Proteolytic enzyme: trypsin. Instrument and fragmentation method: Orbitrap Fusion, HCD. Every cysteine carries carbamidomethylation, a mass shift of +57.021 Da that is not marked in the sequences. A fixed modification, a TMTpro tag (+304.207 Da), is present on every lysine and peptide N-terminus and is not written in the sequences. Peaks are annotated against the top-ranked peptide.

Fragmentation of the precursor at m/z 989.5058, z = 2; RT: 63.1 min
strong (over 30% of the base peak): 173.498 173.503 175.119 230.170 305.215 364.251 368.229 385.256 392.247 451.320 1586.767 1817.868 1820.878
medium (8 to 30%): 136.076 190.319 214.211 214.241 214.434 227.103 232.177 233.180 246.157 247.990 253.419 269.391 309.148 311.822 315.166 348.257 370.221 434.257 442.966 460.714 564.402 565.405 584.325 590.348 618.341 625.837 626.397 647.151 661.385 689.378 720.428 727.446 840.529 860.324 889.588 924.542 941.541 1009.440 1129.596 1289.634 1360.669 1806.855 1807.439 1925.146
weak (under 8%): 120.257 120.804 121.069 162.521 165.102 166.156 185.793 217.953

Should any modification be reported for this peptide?
No modifications to list.

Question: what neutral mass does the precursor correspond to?
1976.997 Da, found by subtracting 1.00728 from the m/z and multiplying the difference by 2.

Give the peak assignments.
175.119 -> y1; 305.215 -> whole tag; 364.251 -> a1; 368.229 -> y3-NH3; 385.256 -> y3; 392.247 -> b1; 590.348 -> a3; 618.341 -> b3; 626.397 -> y5; 661.385 -> a4; 689.378 -> b4; 727.446 -> y6; 840.529 -> y7; 1009.440 -> b6; 1129.596 -> y9; 1289.634 -> y10; 1360.669 -> y11; 1586.767 -> y13

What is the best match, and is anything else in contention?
{"SPEACCELTLQPLR": "99%"}

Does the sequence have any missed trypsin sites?
Missed sites: 0.